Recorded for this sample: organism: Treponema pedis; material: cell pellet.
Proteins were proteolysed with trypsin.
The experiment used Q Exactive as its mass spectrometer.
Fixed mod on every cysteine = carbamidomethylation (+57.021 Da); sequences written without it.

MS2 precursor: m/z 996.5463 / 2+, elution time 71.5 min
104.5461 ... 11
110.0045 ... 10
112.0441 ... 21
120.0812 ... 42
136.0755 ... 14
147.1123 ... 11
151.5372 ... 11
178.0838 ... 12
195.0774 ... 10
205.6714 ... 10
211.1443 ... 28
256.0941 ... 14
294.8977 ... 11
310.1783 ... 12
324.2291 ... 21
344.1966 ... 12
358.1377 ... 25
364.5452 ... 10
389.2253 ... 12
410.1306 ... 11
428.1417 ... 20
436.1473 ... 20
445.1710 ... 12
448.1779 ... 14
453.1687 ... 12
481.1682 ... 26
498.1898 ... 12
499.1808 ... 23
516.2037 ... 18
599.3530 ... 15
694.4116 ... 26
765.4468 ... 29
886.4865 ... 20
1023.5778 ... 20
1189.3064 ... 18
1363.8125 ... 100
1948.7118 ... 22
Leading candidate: AGNDSAIPILFQAGYLTIK (very likely, 90%)
Mods: none
Formula: C92H146N22O27
Calculated monoisotopic mass: 1991.0728 Da
Mass error: +2.6 ppm
Explained intensity: 55%
Cleavages seen: 7 of 18
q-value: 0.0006
Neutral mass: 1991.078 Da
Order not shown by the fragments: A1-D4, P8-Q12, G14-I18
Labelled peaks:
104.5461 ... 11 ?
110.0045 ... 10 ?
112.0441 ... 21 ?
120.0812 ... 42 immonium F
136.0755 ... 14 immonium Y
147.1123 ... 11 y1
151.5372 ... 11 ?
178.0838 ... 12 ?
195.0774 ... 10 ?
205.6714 ... 10 ?
211.1443 ... 28 IP internal
256.0941 ... 14 ?
294.8977 ... 11 ?
310.1783 ... 12 ?
324.2291 ... 21 IPI internal
344.1966 ... 12 ?
358.1377 ... 25 b4
364.5452 ... 10 ?
389.2253 ... 12 ?
410.1306 ... 11 ?
428.1417 ... 20 b5-NH3
436.1473 ... 20 ?
445.1710 ... 12 b5
448.1779 ... 14 ?
453.1687 ... 12 ?
481.1682 ... 26 ?
498.1898 ... 12 b6-H2O
499.1808 ... 23 b6-NH3
516.2037 ... 18 b6
599.3530 ... 15 PILFQ internal
694.4116 ... 26 y6
765.4468 ... 29 y7
886.4865 ... 20 ?
1023.5778 ... 20 ?
1189.3064 ... 18 ?
1363.8125 ... 100 y12
1948.7118 ... 22 ?